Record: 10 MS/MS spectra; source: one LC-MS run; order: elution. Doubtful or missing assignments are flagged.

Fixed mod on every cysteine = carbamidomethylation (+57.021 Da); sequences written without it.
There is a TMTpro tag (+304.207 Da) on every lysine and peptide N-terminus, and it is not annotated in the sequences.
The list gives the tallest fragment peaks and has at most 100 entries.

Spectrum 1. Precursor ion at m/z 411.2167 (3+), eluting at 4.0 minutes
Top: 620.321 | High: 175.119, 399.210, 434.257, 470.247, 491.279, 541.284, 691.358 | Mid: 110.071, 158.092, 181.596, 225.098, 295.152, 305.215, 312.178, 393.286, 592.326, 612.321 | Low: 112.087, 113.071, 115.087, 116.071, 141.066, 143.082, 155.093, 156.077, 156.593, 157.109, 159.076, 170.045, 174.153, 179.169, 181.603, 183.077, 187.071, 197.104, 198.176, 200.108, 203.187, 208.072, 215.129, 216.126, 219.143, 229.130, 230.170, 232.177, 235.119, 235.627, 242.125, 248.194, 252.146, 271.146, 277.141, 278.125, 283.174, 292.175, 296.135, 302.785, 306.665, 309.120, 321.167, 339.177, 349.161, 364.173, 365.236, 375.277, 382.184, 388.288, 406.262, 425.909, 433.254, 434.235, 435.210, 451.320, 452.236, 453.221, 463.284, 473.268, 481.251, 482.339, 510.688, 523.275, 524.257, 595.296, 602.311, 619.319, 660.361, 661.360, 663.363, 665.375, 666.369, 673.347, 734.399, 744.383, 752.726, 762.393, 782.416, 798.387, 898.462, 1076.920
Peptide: EGEAAASHR
Posterior probability: 0.99
Theoretical neutral mass: 1230.6278 Da
Intensity explained: 79%
Protein: Endoplasmic reticulum metallopeptidase 1 (Ermp1, Q3UVK0)
Precursor neutral mass: 1230.628 Da
Labelled peaks:
- imm(H), 110.071
- imm(R-NH3), 112.087
- internal AA-CO, 115.087
- internal AS-H2O, 141.066
- internal AA, 143.082
- y(2)^2, 156.593
- y(1)-H2O, 157.109
- y(1)-NH3, 158.092
- internal AS, 159.076
- y(1), 175.119
- internal GE, 187.071
- internal SH-CO, 197.104
- y(3)^2, 200.108
- internal SH, 225.098
- y(4)^2, 235.627
- y(5)^2, 271.146
- internal ASH-H2O, 278.125
- y(2)-NH3, 295.152
- internal ASH, 296.135
- cleaved tag, 305.215
- y(6)^2, 306.665
- y(2), 312.178
- y(3)-NH3, 382.184
- y(3), 399.210
- a(1), 406.262
- b(1), 434.257
- y(4)-H2O, 452.236
- y(4)-NH3, 453.221
- a(2), 463.284
- y(4), 470.247
- b(2)-H2O, 473.268
- b(2), 491.279
- y(5)-H2O, 523.275
- y(5)-NH3, 524.257
- y(5), 541.284
- a(3), 592.326
- y(6)-NH3, 595.296
- b(3)-H2O, 602.311
- y(6), 612.321
- b(3), 620.321
- a(4), 663.363
- b(4)-H2O, 673.347
- b(4), 691.358
- a(5), 734.399
- b(5)-H2O, 744.383
- b(5), 762.393
- y(8), 798.387

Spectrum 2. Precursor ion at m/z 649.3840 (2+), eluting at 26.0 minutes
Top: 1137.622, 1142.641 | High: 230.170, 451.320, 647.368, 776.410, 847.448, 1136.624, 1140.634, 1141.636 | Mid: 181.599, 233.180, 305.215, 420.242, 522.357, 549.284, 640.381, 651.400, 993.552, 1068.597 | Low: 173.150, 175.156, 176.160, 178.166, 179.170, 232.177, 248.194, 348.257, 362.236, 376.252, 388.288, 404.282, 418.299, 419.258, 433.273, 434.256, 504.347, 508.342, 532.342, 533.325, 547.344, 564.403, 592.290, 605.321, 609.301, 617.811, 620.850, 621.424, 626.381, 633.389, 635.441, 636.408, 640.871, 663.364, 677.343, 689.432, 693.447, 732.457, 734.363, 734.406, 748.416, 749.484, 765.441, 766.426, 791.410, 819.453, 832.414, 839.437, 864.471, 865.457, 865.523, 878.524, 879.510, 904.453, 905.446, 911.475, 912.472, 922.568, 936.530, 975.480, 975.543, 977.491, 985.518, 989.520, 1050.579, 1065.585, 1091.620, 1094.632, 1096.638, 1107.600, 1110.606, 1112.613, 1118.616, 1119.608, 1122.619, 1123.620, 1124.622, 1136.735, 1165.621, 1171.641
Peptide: GGLDEAK
Posterior probability: 0.99
Theoretical neutral mass: 1296.7535 Da
Intensity explained: 30%
Protein: Tetratricopeptide repeat protein 39C (Ttc39c, Q8VE09)
Precursor neutral mass: 1296.753 Da
Labelled peaks:
- cleaved tag, 305.215
- b(1), 362.236
- b(2), 419.258
- y(1), 451.320
- a(3), 504.347
- y(2), 522.357
- b(3), 532.342
- y(3)-H2O, 633.389
- precursor-H2O^2, 640.381
- precursor-NH3^2, 640.871
- b(4), 647.368
- y(3), 651.400
- y(4)-H2O, 748.416
- y(4), 766.426
- b(5), 776.410
- a(6), 819.453
- b(6), 847.448
- y(5), 879.510
- y(6), 936.530

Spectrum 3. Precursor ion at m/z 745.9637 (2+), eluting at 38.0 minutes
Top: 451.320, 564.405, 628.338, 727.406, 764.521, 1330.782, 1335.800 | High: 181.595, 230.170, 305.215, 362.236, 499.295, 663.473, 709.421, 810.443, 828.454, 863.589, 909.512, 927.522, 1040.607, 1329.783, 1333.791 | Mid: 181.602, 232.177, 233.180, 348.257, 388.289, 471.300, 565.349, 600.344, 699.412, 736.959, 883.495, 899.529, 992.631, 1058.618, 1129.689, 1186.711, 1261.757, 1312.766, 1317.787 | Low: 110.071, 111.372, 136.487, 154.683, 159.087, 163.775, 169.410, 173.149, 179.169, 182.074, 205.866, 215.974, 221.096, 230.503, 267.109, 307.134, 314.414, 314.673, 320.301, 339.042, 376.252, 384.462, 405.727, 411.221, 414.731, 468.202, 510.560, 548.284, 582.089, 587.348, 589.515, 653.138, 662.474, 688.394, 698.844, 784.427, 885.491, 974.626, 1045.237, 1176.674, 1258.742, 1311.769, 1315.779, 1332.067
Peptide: GHEVTVLK
Posterior probability: 0.99
Theoretical neutral mass: 1489.9114 Da
Intensity explained: 58%
Protein: UDP-glucuronosyltransferase 2A3 (Ugt2a3, Q8BWQ1)
Precursor neutral mass: 1489.913 Da
Labelled peaks:
- imm(H), 110.071
- internal HE, 267.109
- cleaved tag, 305.215
- b(1), 362.236
- b(5)-H2O^2, 405.727
- b(5)^2, 414.731
- y(1), 451.320
- a(2), 471.300
- b(2), 499.295
- y(2), 564.405
- y(7)^2, 565.349
- a(3), 600.344
- b(3), 628.338
- y(3), 663.473
- a(4), 699.412
- b(4), 727.406
- precursor-H2O^2, 736.959
- y(4), 764.521
- b(5)-H2O, 810.443
- b(5), 828.454
- y(5), 863.589
- a(6), 899.529
- b(6)-H2O, 909.512
- b(6), 927.522
- y(6)-H2O, 974.626
- y(6), 992.631
- b(7), 1040.607
- y(7), 1129.689

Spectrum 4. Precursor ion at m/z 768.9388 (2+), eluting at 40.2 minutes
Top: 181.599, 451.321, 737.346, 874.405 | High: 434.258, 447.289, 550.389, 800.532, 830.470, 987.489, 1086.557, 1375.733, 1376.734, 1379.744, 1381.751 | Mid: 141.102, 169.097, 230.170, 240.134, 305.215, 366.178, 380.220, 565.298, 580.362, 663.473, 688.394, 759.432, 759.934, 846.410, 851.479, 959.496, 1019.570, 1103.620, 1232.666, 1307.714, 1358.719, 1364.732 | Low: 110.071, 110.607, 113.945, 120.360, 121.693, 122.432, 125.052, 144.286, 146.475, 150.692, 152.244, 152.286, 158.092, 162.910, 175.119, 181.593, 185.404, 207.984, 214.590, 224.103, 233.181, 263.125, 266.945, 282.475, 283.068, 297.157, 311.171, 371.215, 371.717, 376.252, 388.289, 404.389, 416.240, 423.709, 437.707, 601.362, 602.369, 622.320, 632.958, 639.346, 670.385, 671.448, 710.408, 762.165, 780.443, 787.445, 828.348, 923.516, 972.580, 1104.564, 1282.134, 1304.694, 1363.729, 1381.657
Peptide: EMGDHLVK
Posterior probability: 0.99
Theoretical neutral mass: 1535.8627 Da
Intensity explained: 44%
Protein: 4-hydroxyphenylpyruvate dioxygenase (Hpd, P49429)
Precursor neutral mass: 1535.863 Da
Labelled peaks:
- imm(H), 110.071
- cleaved tag, 305.215
- internal DHL, 366.178
- b(1), 434.258
- b(5)^2, 437.707
- y(1), 451.321
- y(2), 550.389
- b(2), 565.298
- b(3), 622.320
- y(3), 663.473
- b(4), 737.346
- precursor-H2O^2, 759.934
- y(4), 800.532
- a(5), 846.410
- b(5), 874.405
- a(6), 959.496
- y(6), 972.580
- b(6), 987.489
- b(7), 1086.557
- y(7), 1103.620

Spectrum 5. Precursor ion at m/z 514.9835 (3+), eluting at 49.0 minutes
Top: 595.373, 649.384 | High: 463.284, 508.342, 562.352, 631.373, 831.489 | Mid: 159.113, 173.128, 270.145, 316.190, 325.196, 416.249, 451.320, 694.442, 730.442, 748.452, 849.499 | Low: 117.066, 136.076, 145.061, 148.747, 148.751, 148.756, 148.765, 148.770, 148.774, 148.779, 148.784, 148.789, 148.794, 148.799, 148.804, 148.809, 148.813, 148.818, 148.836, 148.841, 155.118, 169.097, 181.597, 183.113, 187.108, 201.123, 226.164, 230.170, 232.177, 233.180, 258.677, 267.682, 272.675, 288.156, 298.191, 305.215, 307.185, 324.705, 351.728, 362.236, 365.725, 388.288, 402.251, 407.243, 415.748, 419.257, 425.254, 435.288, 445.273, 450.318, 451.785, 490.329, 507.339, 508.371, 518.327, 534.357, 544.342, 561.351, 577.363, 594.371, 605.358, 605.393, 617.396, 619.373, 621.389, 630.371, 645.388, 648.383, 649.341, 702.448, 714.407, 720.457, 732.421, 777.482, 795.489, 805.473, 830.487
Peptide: GTVSVTVSGK
Posterior probability: 0.99
Theoretical neutral mass: 1541.9274 Da
Intensity explained: 77%
Protein: Plasminogen (Plg, P20918)
Precursor neutral mass: 1541.929 Da
Labelled peaks:
- internal SG-CO, 117.066
- internal SG, 145.061
- internal VS-CO, 159.113
- internal VS-H2O, 169.097
- internal TV-CO, 173.128
- internal TV-H2O, 183.113
- internal VS, 187.108
- internal TV, 201.123
- y(1)^2, 226.164
- internal TVS-H2O, 270.145
- internal TVS, 288.156
- y(3)^2, 298.191
- cleaved tag, 305.215
- b(1), 362.236
- a(2), 435.288
- b(2)-H2O, 445.273
- y(1), 451.320
- b(2), 463.284
- y(2)-H2O, 490.329
- y(2), 508.342
- a(3), 534.357
- b(3)-H2O, 544.342
- b(3), 562.352
- y(3)-H2O, 577.363
- y(3), 595.373
- a(4), 621.389
- b(4)-H2O, 631.373
- b(4), 649.384
- y(4), 694.442
- a(5), 720.457
- b(5)-H2O, 730.442
- b(5), 748.452
- y(5)-H2O, 777.482
- y(5), 795.489
- b(6)-H2O, 831.489
- b(6), 849.499

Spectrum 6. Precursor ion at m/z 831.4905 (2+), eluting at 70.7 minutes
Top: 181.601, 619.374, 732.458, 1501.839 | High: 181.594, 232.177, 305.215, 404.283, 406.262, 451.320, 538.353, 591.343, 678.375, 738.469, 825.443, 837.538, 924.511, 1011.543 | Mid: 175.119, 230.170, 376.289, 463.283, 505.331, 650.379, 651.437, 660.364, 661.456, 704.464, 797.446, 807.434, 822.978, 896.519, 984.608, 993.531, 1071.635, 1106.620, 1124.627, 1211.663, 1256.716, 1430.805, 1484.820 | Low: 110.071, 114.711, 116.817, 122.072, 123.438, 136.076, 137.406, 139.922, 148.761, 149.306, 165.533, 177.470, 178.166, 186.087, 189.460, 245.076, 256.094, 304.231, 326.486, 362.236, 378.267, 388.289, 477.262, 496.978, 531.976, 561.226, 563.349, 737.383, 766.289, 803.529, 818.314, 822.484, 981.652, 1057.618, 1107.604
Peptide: AFSQSSVLSK
Posterior probability: 0.50
Other contenders: AFSQSVSLSK (0.40)
The order of two neighbouring residues is in doubt.
Precursor neutral mass: 1660.966 Da
Labelled peaks (first sequence):
- cleaved tag, 305.215
- y(1), 451.320
- y(2), 538.353
- y(3), 651.437
- a(5), 797.446
- b(5)-H2O, 807.434
- precursor-H2O^2, 822.484
- precursor-NH3^2, 822.978
- b(5), 825.443
- y(5), 837.538
- b(7)-H2O, 993.531
- b(7), 1011.543
- b(8)-H2O, 1106.620
- b(8)-NH3, 1107.604
- b(8), 1124.627
- b(9), 1211.663

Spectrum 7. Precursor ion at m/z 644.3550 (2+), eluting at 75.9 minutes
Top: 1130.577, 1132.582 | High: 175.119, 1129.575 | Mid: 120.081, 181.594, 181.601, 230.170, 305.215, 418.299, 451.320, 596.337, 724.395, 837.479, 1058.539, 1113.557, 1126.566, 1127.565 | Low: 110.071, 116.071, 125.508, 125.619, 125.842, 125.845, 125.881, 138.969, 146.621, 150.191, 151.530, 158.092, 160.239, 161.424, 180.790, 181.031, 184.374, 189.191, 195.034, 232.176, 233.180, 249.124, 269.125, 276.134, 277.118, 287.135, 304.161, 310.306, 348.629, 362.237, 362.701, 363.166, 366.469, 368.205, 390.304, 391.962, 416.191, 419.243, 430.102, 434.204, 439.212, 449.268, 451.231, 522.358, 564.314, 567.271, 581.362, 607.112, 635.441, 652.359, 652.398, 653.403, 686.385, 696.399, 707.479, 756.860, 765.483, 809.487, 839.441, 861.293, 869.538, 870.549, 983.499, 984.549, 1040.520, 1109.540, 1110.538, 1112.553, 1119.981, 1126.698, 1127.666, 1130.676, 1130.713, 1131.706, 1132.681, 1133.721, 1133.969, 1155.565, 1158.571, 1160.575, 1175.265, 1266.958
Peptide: GSFQIFER
Posterior probability: 0.99
Theoretical neutral mass: 1286.6944 Da
Intensity explained: 23%
Protein: Cytochrome P450 2C55 (Cyp2c55, Q9D816)
Precursor neutral mass: 1286.695 Da
Labelled peaks:
- imm(F), 120.081
- y(1)-NH3, 158.092
- y(1), 175.119
- y(2)-NH3, 287.135
- y(2), 304.161
- cleaved tag, 305.215
- b(1), 362.237
- internal SFQ, 363.166
- y(3)-NH3, 434.204
- b(2), 449.268
- y(3), 451.231
- y(4), 564.314
- b(3), 596.337
- a(4), 696.399
- b(4), 724.395
- a(5), 809.487
- b(5), 837.479
- y(6), 839.441
- b(6), 984.549

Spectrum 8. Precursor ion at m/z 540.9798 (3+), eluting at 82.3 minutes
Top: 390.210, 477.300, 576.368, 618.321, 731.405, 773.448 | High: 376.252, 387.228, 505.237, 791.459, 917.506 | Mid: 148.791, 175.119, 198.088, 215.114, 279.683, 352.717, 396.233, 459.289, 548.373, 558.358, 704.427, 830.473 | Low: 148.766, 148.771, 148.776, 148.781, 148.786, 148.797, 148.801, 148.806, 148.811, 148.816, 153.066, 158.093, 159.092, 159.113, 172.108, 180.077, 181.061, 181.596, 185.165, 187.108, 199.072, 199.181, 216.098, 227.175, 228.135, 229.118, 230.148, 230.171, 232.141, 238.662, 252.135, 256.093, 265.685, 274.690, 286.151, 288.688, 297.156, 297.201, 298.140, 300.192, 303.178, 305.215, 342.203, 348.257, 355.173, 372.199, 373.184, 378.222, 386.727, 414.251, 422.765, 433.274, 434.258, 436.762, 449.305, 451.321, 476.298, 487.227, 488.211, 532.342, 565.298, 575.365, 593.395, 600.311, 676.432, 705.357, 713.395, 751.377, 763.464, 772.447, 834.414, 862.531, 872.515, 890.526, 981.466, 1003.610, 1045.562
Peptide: ATVQSVLLDSAGR
Posterior probability: 0.99
Theoretical neutral mass: 1619.9167 Da
Intensity explained: 76%
Protein: All-trans-retinol 13,14-reductase (Retsat, Q64FW2)
Precursor neutral mass: 1619.918 Da
Labelled peaks:
- y(1)-NH3, 158.093
- internal SV-CO, 159.113
- y(1), 175.119
- internal SV, 187.108
- internal QS-H2O, 198.088
- internal LL-CO, 199.181
- y(2)-NH3, 215.114
- internal QS, 216.098
- internal LL, 227.175
- internal VQ, 228.135
- internal LD, 229.118
- y(2), 232.141
- y(3)-NH3, 286.151
- internal SVL, 300.192
- y(3), 303.178
- cleaved tag, 305.215
- internal LLD, 342.203
- a(1), 348.257
- y(4)-H2O, 372.199
- y(4)-NH3, 373.184
- b(1), 376.252
- y(4), 390.210
- a(2), 449.305
- b(2)-H2O, 459.289
- b(2), 477.300
- y(5)-H2O, 487.227
- y(5)-NH3, 488.211
- y(5), 505.237
- a(3), 548.373
- b(3)-H2O, 558.358
- b(3), 576.368
- y(6)-H2O, 600.311
- y(6), 618.321
- a(4), 676.432
- b(4), 704.427
- y(7)-H2O, 713.395
- y(7), 731.405
- a(5), 763.464
- b(5)-H2O, 773.448
- b(5), 791.459
- y(8), 830.473
- a(6), 862.531
- b(6)-H2O, 872.515
- b(6), 890.526
- y(9), 917.506
- b(7), 1003.610
- y(10), 1045.562

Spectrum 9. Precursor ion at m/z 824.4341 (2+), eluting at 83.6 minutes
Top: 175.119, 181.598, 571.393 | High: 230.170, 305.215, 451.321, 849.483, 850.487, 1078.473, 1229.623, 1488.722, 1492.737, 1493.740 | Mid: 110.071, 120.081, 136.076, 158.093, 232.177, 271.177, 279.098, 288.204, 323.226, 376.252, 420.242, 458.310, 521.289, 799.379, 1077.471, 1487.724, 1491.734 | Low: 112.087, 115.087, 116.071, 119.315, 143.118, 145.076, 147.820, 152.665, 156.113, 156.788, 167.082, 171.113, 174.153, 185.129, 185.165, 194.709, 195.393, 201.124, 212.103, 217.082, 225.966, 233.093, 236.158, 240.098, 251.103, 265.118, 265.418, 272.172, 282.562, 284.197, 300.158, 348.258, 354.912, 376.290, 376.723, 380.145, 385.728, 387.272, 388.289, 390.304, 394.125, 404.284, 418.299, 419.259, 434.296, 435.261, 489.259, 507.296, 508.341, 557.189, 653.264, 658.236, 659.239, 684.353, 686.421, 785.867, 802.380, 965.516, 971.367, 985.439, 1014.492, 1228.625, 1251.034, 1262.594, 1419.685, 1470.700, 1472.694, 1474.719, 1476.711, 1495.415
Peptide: DTYDYDIAVLR
Posterior probability: 0.99
Theoretical neutral mass: 1646.8476 Da
Intensity explained: 37%
Protein: Coagulation factor X (F10, O88947)
Precursor neutral mass: 1646.854 Da
Labelled peaks:
- imm(R-NH3), 112.087
- imm(Y), 136.076
- y(1)-NH3, 158.093
- y(1), 175.119
- y(2)-NH3, 271.177
- internal IAV, 284.197
- y(2), 288.204
- internal DIA, 300.158
- cleaved tag, 305.215
- internal TYD, 380.145
- y(3), 387.272
- internal DYD, 394.125
- b(1), 420.242
- y(4), 458.310
- b(2), 521.289
- internal YDYD, 557.189
- y(5), 571.393
- b(3), 684.353
- y(6), 686.421
- b(4), 799.379
- y(7), 849.483
- b(6), 1077.471
- y(10), 1228.625

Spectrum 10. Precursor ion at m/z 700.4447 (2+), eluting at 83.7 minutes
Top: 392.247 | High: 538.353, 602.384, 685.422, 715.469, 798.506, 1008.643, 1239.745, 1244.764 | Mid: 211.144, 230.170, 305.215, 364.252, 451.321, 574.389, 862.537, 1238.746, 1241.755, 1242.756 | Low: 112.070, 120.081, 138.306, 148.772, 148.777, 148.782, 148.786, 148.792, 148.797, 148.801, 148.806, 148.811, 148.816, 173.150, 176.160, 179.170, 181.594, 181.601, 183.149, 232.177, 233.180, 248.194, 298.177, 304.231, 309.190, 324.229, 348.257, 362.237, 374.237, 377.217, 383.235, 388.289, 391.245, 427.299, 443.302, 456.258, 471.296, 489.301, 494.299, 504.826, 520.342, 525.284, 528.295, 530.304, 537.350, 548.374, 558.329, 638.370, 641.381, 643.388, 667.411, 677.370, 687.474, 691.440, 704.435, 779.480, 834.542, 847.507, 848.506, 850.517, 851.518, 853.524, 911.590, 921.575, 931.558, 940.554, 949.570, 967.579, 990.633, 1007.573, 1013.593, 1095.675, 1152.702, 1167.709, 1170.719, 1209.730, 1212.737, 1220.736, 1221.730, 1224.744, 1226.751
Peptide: SPIIFSK
Posterior probability: 0.99
Theoretical neutral mass: 1398.8732 Da
Intensity explained: 65%
Protein: Oxaloacetate tautomerase Fahd2a, mitochondrial (Fahd2a, Q3TC72)
Precursor neutral mass: 1398.875 Da
Labelled peaks:
- imm(F), 120.081
- internal PI-CO, 183.149
- internal PI, 211.144
- cleaved tag, 305.215
- internal PII, 324.229
- a(1), 364.252
- y(4)-NH3^2, 391.245
- b(1), 392.247
- y(1), 451.321
- internal PIIF, 471.296
- b(2), 489.301
- y(6)^2, 504.826
- y(2)-H2O, 520.342
- y(2), 538.353
- internal PIIFS, 558.329
- a(3), 574.389
- b(3), 602.384
- y(3)-H2O, 667.411
- y(3), 685.422
- a(4), 687.474
- precursor-H2O^2, 691.440
- b(4), 715.469
- y(4), 798.506
- a(5), 834.542
- b(5), 862.537
- y(5), 911.590
- a(6), 921.575
- b(6)-H2O, 931.558
- b(6), 949.570
- y(6)-H2O, 990.633
- y(6), 1008.643

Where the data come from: The origin of the sample is Mus musculus. A TMTpro 16-plex reference sample built from liver proteomes of eight genetically divergent mouse strains serves as a standard to measure reporter-ion interference, using peptides carrying strain-specific missense variants. The same mixed standard was injected in triplicate with three acquisition methods (high-resolution MS2, SPS-MS3, real-time-search MS3), each with and without FAIMS ion mobility. Sample details: material: liver; mixed channels: liver from 8 mouse strains (129S1/SvImJ, A/J, C57BL/6J, CAST/EiJ, NOD/ShiLtJ, NZO/HlLtJ, PWK/PhJ, WSB/EiJ). Protease: trypsin. Fragmentation: HCD; instrument: Orbitrap Eclipse.